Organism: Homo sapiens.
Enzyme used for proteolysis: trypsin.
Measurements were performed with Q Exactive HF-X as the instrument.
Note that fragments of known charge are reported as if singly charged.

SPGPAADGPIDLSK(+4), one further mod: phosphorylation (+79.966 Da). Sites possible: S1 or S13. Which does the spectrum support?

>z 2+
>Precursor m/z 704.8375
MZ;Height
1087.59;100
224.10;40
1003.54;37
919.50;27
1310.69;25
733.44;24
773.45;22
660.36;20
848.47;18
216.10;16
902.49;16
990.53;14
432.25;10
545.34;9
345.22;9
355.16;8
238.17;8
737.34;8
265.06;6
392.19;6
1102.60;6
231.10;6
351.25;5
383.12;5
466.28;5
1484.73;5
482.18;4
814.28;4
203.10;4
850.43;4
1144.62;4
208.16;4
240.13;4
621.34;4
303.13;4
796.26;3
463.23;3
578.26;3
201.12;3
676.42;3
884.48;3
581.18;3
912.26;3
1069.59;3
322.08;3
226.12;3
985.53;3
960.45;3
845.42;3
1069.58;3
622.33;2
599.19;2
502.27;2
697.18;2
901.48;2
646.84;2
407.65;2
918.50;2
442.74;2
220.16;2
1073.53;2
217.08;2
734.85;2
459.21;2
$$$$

With the modification at S1, the peptide reads S(ph)PGPAADGPIDLSK(+4). Ion evidence (y7 at 733.44, y9 at 919.50 and y11 at 1087.59) fits S1, not S13.

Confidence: 99%
Interpreted peaks: 201.12: internal-LS, 220.16: y2-H2O, 224.10: b3-H3PO4, 226.12: internal-GPA, 238.17: y2, 240.13: internal-PAA, 265.06: b2, 322.08: b3, 351.25: y3, 355.16: internal-PAAD, 392.19: b5-H3PO4, 463.23: b6-H3PO4, 466.28: y4, 578.26: b7-H3PO4, 621.34: y13^2+, 676.42: y6, 733.44: y7, 845.42: b10-H3PO4, 848.47: y8, 919.50: y9, 960.45: b11-H3PO4, 990.53: y10, 1069.58: y11-H2O, 1073.53: b12-H3PO4, 1087.59: y11, 1144.62: y12